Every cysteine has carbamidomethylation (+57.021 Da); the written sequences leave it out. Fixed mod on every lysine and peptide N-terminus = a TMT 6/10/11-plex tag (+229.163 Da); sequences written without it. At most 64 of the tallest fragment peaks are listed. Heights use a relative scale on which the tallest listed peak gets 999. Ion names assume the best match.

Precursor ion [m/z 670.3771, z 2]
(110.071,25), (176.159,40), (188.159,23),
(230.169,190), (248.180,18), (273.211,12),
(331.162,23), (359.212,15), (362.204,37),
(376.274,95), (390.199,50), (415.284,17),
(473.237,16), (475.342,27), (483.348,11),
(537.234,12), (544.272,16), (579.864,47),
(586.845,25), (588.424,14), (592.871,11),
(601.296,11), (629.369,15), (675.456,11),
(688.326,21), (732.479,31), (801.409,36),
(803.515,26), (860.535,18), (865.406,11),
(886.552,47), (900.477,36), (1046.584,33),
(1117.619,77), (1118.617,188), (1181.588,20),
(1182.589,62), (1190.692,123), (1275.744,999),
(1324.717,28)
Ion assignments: y(1) (376.27), y(2) (475.34), y(3) (588.42), y(4) (675.46), y(5) (732.48), y(6) (803.52), b(1) (390.20), b(2) (537.23), b(6) (865.41), y(7)-CH4SO (886.55), b(2)-CH4SO (473.24), b(3)-CH4SO (544.27), b(4)-CH4SO (601.30), b(5)-CH4SO (688.33), b(6)-CH4SO (801.41), b(7)-CH4SO (900.48), a(1) (362.20), cleaved tag (230.17)
Peptide call: CM[Oxidation]AGSLVK 0.90
Modifications: oxidation on M2; Molecular formula: C51[13C]8H104N12[15N]2O16S2; Calculated mass: 1338.7405 Da; Mass error: -0.7 ppm; Bonds covered: 7 of 7; From protein: PDZ domain-containing protein (NEMVEDRAFT_v1g101975, A7S2D9); Location: 243-250; Stretches of unproven order: none

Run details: Sample: Nematostella vectensis. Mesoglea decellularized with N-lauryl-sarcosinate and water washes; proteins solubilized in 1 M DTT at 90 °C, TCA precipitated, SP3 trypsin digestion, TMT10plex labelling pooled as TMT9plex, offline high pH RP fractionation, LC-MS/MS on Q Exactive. Sample details: material: decellularized mesoglea (extracellular matrix). Digestion protease: trypsin. Mass spectrometer: Q Exactive.